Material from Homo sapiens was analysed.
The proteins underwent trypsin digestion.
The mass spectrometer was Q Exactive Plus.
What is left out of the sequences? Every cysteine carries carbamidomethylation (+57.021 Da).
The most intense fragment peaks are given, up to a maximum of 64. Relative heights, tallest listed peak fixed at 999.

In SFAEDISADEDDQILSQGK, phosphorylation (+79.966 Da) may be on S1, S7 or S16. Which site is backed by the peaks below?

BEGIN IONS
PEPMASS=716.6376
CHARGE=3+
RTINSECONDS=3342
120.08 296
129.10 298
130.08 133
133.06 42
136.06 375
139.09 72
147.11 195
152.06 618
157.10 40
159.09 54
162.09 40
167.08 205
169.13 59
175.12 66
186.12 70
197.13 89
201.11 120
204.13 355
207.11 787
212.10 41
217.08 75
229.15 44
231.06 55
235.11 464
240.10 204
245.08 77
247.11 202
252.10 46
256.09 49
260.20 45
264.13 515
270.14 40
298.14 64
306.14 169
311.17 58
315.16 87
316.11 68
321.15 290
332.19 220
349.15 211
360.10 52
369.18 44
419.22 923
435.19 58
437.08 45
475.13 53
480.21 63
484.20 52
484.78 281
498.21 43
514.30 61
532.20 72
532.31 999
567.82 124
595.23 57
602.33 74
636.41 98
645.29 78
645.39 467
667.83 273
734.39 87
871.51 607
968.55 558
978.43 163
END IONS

So it is S7: SFAEDIS[Phospho]ADEDDQILSQGK. When tested against b2 at 235.11, b3 at 306.14 and b4 at 435.19, the placement at S7 holds and the placement at S1 does not. The ion evidence from y4 at 419.22, y5 at 532.31 and y6 at 645.39 matches a modified S7 and not a modification on S16.

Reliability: 99%
Assignments:
mz,ion
147.11,y1
204.13,y2
332.19,y3
419.22,y4
532.31,y5
645.39,y6
235.11,b2
306.14,b3
435.19,b4
129.10,y1-H2O
130.08,y1-NH3
186.12,y2-H2O
315.16,y3-NH3
514.30,y5-H2O
532.20,b5-H2O
645.29,b6-H2O
207.11,a2
217.08,int ED-CO
231.06,int DD
245.08,int ED
316.11,int AED
360.10,int DED
475.13,int DEDD
120.08,imm. F